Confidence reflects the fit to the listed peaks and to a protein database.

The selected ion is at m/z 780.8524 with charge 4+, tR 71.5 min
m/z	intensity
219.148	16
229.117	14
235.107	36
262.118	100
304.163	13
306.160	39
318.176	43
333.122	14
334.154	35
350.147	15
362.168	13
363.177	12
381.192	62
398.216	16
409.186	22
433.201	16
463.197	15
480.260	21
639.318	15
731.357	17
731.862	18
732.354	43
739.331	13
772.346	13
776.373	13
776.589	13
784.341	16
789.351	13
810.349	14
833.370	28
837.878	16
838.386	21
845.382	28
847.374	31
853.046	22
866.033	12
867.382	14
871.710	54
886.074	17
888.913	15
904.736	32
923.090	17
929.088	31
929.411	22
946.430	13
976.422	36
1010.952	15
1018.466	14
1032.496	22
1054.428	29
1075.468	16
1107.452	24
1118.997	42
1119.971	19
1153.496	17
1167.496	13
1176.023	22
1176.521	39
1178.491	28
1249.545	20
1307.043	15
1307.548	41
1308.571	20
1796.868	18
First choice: GFGFVDFNSEEDAKAAKEAMEDGEIDGNK
Match confidence: 90%
Formula: C133H198N34O51S
Calculated monoisotopic mass: 3119.3666 Da
Share of listed intensity explained: 58%
Protein match: Nucleolin (NCL, P19338)
Protein positions: 611-639
Order taken from the database: G1-G3, A13-K14, A15-K17, G23-I25, G27-K29
Annotated peaks: 318.176 = y(3) | 433.201 = y(4) | 732.354 = y(7) | 847.374 = y(8) | 976.422 = y(9) | 1107.452 = y(10) | 1178.491 = y(11) | 1307.548 = y(12) | 789.351 = y(15)²⁺ | 888.913 = y(17)²⁺ | 946.430 = y(18)²⁺ | 1010.952 = y(19)²⁺ | 1075.468 = y(20)²⁺ | 1118.997 = y(21)²⁺ | 1176.023 = y(22)²⁺ | 784.341 = y(22)³⁺ | 1249.545 = y(23)²⁺ | 833.370 = y(23)³⁺ | 1307.043 = y(24)²⁺ | 871.710 = y(24)³⁺ | 904.736 = y(25)³⁺ | 262.118 = b(3) | 409.186 = b(4) | 772.346 = b(14)²⁺ | 1167.496 = y(22)-NH3²⁺ | 867.382 = b(8)-NH3 | 381.192 = a(4) | 776.589 = precursor-NH3⁴⁺ | 229.117 = internal ID | 304.163 = internal GFV | 362.168 = internal FVD | 1176.521 = y(22)²⁺ isotope

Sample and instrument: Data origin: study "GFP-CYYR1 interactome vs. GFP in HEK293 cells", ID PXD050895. Organism(s): Homo sapiens. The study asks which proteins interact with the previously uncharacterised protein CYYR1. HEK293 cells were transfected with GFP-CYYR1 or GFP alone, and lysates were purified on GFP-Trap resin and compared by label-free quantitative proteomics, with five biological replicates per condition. Sample details: strain: HEK293; material: cell lysate; extract: GFP-Trap affinity pull-down. Proteins were subjected to digestion with trypsin. Precursors were fragmented using HCD; instrument: Q Exactive HF-X.